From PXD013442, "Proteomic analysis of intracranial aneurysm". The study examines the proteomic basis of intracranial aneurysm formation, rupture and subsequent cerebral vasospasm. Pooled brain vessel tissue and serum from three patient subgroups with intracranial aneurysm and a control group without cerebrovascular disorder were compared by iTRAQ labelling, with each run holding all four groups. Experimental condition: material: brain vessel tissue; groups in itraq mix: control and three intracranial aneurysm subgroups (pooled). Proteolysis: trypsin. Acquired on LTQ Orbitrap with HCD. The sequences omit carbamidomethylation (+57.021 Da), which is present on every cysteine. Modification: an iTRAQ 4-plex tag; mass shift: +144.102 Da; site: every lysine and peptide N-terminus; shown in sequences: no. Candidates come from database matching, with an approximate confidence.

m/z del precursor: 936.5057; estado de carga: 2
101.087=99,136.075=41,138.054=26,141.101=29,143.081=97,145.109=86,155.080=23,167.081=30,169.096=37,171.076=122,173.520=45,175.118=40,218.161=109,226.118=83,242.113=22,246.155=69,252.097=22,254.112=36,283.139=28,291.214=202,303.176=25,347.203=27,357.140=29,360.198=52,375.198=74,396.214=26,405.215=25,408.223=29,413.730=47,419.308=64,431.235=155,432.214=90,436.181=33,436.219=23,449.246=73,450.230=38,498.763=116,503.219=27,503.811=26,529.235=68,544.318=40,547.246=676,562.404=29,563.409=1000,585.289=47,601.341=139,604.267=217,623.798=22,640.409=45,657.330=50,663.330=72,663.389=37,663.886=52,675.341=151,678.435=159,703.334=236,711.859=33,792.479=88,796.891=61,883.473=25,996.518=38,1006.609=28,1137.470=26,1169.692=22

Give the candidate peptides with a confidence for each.
* TEGDGVYTLNDKK (confidence 0.99)

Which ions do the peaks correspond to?
136.075 immonium Y | 145.109 whole tag | 218.161 a1 | 246.155 b1 | 291.214 y1 | 347.203 a2 | 375.198 b2 | 432.214 b3 | 503.811 y6^2+ | 529.235 b4-H2O | 547.246 b4 | 563.409 y2 | 604.267 b5 | 663.389 y9^2+ | 663.886 y9^2+ isotope | 675.341 a6 | 678.435 y3 | 703.334 b6 | 792.479 y4 | 1006.609 y6